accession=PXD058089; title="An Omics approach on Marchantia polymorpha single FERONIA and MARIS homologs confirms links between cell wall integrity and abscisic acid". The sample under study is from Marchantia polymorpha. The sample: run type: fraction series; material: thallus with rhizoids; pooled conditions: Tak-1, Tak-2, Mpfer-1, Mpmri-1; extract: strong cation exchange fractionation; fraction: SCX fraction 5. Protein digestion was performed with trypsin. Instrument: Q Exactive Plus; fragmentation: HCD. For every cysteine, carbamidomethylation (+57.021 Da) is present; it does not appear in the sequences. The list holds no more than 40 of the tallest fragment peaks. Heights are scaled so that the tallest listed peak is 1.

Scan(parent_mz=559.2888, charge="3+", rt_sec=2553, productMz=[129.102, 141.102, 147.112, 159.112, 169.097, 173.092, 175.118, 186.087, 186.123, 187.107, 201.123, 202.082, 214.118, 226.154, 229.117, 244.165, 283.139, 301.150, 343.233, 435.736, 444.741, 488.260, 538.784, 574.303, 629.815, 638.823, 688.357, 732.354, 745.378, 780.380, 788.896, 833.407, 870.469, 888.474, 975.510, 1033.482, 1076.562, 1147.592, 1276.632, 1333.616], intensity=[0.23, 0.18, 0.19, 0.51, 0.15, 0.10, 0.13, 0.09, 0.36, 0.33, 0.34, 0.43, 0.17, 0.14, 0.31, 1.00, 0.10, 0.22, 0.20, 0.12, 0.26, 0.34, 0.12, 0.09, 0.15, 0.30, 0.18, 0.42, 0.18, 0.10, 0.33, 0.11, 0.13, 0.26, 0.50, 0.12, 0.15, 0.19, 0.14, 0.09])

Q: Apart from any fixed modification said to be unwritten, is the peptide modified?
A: The answer is no.

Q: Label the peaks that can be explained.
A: y1 = 147.11, y2 = 244.17, y3 = 343.23, y8 = 975.51, y8^2 = 488.26, y9 = 1076.56, y9^2 = 538.78, y10 = 1147.59, y10^2 = 574.30, y11 = 1276.63, y11^2 = 638.82, y12^2 = 688.36, y13^2 = 745.38, y14^2 = 788.90, b2 = 187.11, b3 = 301.15, b12 = 1333.62, y1-H2O = 129.10, y2-H2O = 226.15, y11-H2O^2 = 629.82, b2-H2O = 169.10, b3-H2O = 283.14, b8-H2O = 780.38, a2 = 159.11, int. AT = 173.09, int. NV-CO = 186.12, int. VE-CO = 201.12, int. SN = 202.08, int. NV = 214.12, int. VE = 229.12, int. PYKEDV = 732.35

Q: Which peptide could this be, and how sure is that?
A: VSNVEATPYKEDVPK (confidence 0.99)